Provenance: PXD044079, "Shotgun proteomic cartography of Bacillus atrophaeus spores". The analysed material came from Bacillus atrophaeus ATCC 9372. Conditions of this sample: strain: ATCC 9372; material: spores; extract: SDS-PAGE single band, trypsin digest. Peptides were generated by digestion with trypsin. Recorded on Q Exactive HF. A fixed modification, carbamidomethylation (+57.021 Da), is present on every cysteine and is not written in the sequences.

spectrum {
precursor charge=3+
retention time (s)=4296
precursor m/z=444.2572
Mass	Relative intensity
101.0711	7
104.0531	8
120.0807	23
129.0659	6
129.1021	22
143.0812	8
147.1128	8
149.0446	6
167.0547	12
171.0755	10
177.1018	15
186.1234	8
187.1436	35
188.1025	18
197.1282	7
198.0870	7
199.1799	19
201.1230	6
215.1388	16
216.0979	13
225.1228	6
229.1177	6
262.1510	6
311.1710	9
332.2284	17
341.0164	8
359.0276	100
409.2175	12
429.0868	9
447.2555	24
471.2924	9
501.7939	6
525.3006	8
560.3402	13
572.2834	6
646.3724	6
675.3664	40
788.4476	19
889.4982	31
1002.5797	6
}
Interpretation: NTIITIDIDGKK (very strong)
Modifications: none; Calculated monoisotopic mass: 1329.7504 Da; Precursor error: -0.5 ppm; Cleavages seen: 9 of 11; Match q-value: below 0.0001; Source protein: Large ribosomal subunit protein bL25 (rplY, A0ABM5M3G2); Taxon: Bacillus atrophaeus
Annotation: 129.1021 is y1-H2O; 147.1128 is y1; 188.1025 is a2; 198.0870 is b2-H2O; 216.0979 is b2; 311.1710 is b3-H2O; 332.2284 is y3; 447.2555 is y4; 501.7939 is y9++; 525.3006 is b5-H2O; 560.3402 is y5; 675.3664 is y6; 788.4476 is y7; 889.4982 is y8; 1002.5797 is y9